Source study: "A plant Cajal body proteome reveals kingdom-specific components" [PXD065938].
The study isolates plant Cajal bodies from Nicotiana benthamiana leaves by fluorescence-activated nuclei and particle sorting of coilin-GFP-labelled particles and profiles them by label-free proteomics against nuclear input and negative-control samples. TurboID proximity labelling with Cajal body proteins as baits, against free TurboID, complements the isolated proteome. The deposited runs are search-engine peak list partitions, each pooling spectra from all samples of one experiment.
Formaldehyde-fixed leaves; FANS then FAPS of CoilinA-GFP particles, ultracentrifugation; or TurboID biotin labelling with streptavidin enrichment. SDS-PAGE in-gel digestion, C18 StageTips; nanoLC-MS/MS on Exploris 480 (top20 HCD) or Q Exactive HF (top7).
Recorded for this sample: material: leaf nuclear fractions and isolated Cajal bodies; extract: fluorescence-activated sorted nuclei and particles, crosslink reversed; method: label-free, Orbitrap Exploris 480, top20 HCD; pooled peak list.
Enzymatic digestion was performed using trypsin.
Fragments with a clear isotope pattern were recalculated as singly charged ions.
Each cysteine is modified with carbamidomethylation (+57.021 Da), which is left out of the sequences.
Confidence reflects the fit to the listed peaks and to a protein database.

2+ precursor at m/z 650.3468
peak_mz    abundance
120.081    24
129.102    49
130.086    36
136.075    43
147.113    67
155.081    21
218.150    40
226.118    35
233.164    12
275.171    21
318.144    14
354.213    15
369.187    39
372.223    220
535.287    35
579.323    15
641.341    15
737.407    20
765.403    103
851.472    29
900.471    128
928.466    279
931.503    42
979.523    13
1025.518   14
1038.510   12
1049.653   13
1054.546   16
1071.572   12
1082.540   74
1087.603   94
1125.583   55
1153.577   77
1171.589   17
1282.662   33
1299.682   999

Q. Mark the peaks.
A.
147.113	y1 +K
218.150	y2 +A
275.171	y3 +G
372.223	y4 +P
535.287	y5 +Y
931.503	y8 +PLW
1087.603	y9 +R
369.187	b3 +PDR
579.323	b5 +PL
765.403	b6 +W
928.466	b7 +Y
1025.518	b8 +P
1082.540	b9 +G
1153.577	b10 +A
129.102	y1-H2O
130.086	y1-NH3
354.213	y4-H2O
737.407	a6
900.471	a7
1054.546	a9
1125.583	a10
641.341	precursor-H2O²⁺
1299.682	precursor
155.081	internal PG
226.118	internal PGA
318.144	internal YPG
136.075	immonium Y

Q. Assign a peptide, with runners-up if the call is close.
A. PDRPLWYPGAK (confidence 0.99)

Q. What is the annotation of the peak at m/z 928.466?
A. m/z 928.466 is labelled b7, which refers to the first 7 residues (PDRPLWY), charge 1+.